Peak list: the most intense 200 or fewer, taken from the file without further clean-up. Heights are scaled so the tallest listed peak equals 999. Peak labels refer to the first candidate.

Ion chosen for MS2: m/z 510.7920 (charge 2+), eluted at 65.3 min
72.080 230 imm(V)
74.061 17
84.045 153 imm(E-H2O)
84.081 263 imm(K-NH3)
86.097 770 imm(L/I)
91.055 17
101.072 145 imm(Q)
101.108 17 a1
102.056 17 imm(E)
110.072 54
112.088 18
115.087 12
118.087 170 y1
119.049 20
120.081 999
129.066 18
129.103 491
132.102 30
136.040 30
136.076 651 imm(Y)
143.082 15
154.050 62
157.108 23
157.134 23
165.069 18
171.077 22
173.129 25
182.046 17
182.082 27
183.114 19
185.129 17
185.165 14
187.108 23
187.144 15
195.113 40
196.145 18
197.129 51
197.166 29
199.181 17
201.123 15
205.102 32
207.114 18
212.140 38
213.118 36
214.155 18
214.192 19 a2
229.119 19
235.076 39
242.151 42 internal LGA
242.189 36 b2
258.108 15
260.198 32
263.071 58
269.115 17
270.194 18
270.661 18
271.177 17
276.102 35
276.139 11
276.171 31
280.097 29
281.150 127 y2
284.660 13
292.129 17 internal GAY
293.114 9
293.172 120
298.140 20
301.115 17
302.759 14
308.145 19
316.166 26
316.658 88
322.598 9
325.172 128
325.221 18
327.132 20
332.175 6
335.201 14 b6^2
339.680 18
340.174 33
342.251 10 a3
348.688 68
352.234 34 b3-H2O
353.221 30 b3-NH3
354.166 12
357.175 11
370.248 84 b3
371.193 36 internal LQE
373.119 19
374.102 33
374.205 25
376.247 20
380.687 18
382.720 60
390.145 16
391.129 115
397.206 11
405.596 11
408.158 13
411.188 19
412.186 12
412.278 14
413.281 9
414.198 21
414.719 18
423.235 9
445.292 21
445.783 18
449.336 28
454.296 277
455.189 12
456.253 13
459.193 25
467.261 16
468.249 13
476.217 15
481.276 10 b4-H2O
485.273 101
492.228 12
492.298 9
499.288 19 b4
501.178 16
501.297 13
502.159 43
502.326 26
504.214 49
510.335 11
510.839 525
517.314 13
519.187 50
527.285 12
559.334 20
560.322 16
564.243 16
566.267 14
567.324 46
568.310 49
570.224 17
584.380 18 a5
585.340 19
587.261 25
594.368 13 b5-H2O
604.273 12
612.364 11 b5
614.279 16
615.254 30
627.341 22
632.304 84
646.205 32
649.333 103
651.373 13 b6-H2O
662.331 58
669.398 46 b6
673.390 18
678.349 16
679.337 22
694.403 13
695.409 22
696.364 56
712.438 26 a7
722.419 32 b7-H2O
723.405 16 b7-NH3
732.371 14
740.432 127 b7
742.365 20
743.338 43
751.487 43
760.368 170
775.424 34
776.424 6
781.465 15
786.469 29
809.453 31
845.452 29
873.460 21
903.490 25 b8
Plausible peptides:
* KLQELGAYV: confident, 99%
Modifications: none
Molecular formula: C47H77N11O14
Calculated mass: 1019.5651 Da
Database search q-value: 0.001
Species: Homo sapiens
Neutral mass: 1019.569 Da
Order not fixed by the main ion series: K1-L2

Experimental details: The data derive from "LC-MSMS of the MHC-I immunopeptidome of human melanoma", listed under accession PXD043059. Species: Homo sapiens. The sample: extract: MHC class I immunoprecipitated peptides. The peptides under study were measured in the absence of a protease digestion step. Which instrument? orbitrap.